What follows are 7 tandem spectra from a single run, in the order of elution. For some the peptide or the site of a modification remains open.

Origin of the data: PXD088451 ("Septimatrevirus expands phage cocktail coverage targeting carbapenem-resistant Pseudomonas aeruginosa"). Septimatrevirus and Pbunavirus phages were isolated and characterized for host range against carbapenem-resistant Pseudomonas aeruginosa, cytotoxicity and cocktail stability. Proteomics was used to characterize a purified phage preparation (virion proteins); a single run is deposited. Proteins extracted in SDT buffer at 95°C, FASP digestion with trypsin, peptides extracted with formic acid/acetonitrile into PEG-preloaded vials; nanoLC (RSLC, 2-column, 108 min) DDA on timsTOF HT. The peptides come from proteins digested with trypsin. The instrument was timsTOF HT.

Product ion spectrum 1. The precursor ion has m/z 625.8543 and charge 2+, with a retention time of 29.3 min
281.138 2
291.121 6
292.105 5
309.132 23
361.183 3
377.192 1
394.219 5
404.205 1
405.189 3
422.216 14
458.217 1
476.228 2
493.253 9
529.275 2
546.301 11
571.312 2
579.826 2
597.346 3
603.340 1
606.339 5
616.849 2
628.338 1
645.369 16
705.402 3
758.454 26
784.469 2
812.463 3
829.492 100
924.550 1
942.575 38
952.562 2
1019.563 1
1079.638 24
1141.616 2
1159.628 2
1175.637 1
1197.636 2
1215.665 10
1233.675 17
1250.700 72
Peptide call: GNHIALVK[Carbamidomethyl]EGR (prob. 90%)
Share of listed intensity explained: 89%
Fragment matches:
* 361.183 = y3
* 546.301 = y4
* 645.369 = y5
* 758.454 = y6
* 829.492 = y7
* 942.575 = y8
* 1079.638 = y9
* 597.346 = y10²⁺
* 309.132 = b3
* 422.216 = b4
* 493.253 = b5
* 606.339 = b6
* 705.402 = b7
* 1019.563 = b9
* 529.275 = y4-NH3
* 628.338 = y5-NH3
* 812.463 = y7-NH3
* 291.121 = b3-H2O
* 292.105 = b3-NH3
* 404.205 = b4-H2O
* 405.189 = b4-NH3
* 476.228 = b5-NH3
* 281.138 = a3
* 394.219 = a4
* 616.849 = parent-H2O²⁺
* 1250.700 = parent

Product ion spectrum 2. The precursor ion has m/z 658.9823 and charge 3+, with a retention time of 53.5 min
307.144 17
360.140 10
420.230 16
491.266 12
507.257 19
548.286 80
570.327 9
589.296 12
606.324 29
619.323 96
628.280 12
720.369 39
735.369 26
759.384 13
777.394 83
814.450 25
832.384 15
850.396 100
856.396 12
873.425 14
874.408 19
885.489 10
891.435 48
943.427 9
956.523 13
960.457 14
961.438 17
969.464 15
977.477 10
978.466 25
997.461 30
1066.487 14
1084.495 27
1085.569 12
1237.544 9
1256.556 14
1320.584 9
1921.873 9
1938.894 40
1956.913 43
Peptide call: AK[Carbamidomethyl]SYVEDFSNGTAGALC[Carbamidomethyl]K (prob. 60%); else [Carbamidomethyl]-AKSYVEDFSNGTAGALC[Carbamidomethyl]K (prob. 10%); else anything else (prob. 30%)
Positional isomers that this scan does not fully resolve.
Fragment matches for the first candidate:
* 307.144 = y2
* 420.230 = y3
* 491.266 = y4
* 548.286 = y5
* 619.323 = y6
* 720.369 = y7
* 777.394 = y8
* 891.435 = y9
* 978.466 = y10
* 507.257 = b4
* 606.324 = b5
* 735.369 = b6
* 850.396 = b7
* 997.461 = b8
* 1084.495 = b9
* 628.280 = b11²⁺
* 759.384 = y8-H2O
* 873.425 = y9-H2O
* 874.408 = y9-NH3
* 960.457 = y10-H2O
* 961.438 = y10-NH3
* 589.296 = b5-NH3
* 832.384 = b7-H2O
* 1066.487 = b9-H2O
* 1237.544 = b11-H2O
* 969.464 = a8

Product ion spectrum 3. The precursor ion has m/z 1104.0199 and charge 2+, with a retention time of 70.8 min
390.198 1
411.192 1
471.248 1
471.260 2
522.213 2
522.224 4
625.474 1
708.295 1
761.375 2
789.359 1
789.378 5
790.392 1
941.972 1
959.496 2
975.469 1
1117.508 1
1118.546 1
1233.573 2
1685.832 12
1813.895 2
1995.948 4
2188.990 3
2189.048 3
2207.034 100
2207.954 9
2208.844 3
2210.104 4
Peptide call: YTEQPGIWN[Ammonia-loss]GTPYEVVQDK (prob. 30%); else anything else (prob. 70%)
Fragment matches:
* 390.198 = y3
* 1685.832 = y15
* 1813.895 = y16
* 522.224 = b4
* 789.378 = b7
* 975.469 = b8
* 471.260 = y4-H2O
* 959.496 = y8-H2O
* 1118.546 = y10-NH3

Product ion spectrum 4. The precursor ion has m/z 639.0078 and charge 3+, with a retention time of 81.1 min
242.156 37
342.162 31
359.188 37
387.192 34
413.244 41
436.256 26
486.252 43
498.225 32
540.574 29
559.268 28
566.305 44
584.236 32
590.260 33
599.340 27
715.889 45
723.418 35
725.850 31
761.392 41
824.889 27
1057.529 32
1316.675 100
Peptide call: ASEVVIGGANFFGVLGH[Oxidation]PK (prob. 25%); else ASEVVIGGANFFGVLGHP[Oxidation]K (prob. 10%); else anything else (prob. 65%)
Positional isomers that this scan does not fully resolve.
Fragment matches for the first candidate:
* 723.418 = y7
* 566.305 = y10²⁺
* 1316.675 = y13
* 387.192 = b4
* 486.252 = b5
* 599.340 = b6

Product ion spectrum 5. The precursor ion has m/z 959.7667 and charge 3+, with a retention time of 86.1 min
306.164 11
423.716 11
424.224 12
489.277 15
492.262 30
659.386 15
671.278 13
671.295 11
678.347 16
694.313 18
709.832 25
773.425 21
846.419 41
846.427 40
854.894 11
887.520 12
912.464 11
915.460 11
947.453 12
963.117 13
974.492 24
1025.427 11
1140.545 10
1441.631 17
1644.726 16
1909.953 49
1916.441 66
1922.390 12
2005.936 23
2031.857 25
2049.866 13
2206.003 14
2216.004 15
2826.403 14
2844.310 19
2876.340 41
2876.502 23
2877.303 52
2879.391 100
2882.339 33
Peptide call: SMVN[Ammonia-loss]ANASDPLSSTTWEEQPAWSVMR (prob. 20%); else SMVNAN[Ammonia-loss]ASDPLSSTTWEEQPAWSVMR (prob. 20%); else anything else (prob. 60%)
Positional isomers that this scan does not fully resolve.
Fragment matches for the first candidate:
* 306.164 = y2
* 492.262 = y4
* 678.347 = y5
* 846.427 = y7
* 423.716 = y7²⁺
* 974.492 = y8
* 709.832 = y11²⁺
* 671.278 = b7
* 2031.857 = b19
* 1441.631 = b15-H2O
* 2877.303 = parent

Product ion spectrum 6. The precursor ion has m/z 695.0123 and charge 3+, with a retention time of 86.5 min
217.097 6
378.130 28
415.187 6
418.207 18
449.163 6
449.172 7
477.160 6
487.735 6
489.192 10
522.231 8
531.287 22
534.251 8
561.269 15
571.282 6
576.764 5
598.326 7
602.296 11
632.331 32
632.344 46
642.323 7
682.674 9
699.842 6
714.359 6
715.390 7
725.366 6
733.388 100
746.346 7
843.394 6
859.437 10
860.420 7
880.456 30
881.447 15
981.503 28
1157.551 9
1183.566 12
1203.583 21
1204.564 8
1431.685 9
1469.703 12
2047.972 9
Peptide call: FN[Deamidated]DALANLNQTFTTLENR (prob. 80%); else FNDALANLN[Deamidated]QTFTTLENR (prob. 10%)
Positional isomers that this scan does not fully resolve.
Fragment matches for the first candidate:
* 418.207 = y3
* 531.287 = y4
* 632.331 = y5
* 733.388 = y6
* 880.456 = y7
* 981.503 = y8
* 378.130 = b3
* 449.163 = b4
* 860.420 = b8
* 1203.583 = b11
* 843.394 = b8-NH3
* 415.187 = int(N[Deamidated]DAL)

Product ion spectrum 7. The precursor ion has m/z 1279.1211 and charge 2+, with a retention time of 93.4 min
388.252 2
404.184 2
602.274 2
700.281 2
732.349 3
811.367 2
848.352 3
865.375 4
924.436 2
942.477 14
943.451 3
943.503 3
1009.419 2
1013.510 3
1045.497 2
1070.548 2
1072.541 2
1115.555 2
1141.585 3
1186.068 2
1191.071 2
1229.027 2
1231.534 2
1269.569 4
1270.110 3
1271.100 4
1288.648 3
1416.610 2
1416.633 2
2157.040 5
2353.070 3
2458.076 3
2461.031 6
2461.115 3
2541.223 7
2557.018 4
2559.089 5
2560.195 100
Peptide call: STNVSN[Deamidated]NFGSFLFAGAPLDNDQIK (prob. 35%); else STN[Deamidated]VSNNFGSFLFAGAPLDNDQIK (prob. 30%); else STNVSNN[Deamidated]FGSFLFAGAPLDNDQIK (prob. 20%); else anything else (prob. 15%)
Positional isomers that this scan does not fully resolve.
Fragment matches for the first candidate:
* 388.252 = y3
* 732.349 = y6
* 942.477 = y8
* 1013.510 = y9
* 1070.548 = y10
* 1141.585 = y11
* 1288.648 = y12
* 865.375 = b8
* 1009.419 = b10
* 1269.569 = b12
* 1416.633 = b13
* 700.281 = b7-H2O
* 848.352 = b8-NH3
* 1270.110 = parent-H2O²⁺